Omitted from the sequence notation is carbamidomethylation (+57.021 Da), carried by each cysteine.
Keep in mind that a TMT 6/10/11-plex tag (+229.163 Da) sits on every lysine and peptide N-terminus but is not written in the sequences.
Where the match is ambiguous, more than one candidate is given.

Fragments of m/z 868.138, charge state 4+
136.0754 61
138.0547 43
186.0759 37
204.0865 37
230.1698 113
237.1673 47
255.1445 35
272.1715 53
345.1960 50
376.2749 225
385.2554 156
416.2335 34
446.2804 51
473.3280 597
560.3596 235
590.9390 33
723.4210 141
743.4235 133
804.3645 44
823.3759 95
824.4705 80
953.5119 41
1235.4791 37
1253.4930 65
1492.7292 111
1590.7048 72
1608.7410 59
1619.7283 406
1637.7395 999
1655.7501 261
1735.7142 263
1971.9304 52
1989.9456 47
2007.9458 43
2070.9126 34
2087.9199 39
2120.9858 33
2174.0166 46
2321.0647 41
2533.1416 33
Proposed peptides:
#1 IERDS[Phospho]REHEEPTTS[Phospho]EMAEETYSPK, 0.35
#2 IERDS[Phospho]REHEEPT[Phospho]TSEMAEETYSPK, 0.30
#3 IERDS[Phospho]REHEEPTT[Phospho]SEMAEETYSPK, 0.25
Same sequence; the site is what is uncertain.
Species: Homo sapiens
Observed mass: 3468.523 Da
Ions assigned (first sequence):
  376.2749 y1+
  473.3280 y2+
  237.1673 y2++
  560.3596 y3+
  723.4210 y4+
  824.4705 y5+
  953.5119 y6+
  743.4235 b4+
  1590.7048 b10+
  272.1715 y3-NH3++
  1492.7292 b10-H3PO4+
  2087.9199 b15-H3PO4+
  136.0754 immonium Y
  230.1698 intact tag

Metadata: The biological material was derived from Homo sapiens. Conditions of this sample: strain: hiPSC-derived retinal pigment epithelium (from IMR-90 fibroblast iPSCs); material: cells. The proteins were cleaved with trypsin. Recorded on Q Exactive. Processing: isotope clusters collapsed and converted to charge 1; other peaks left as measured.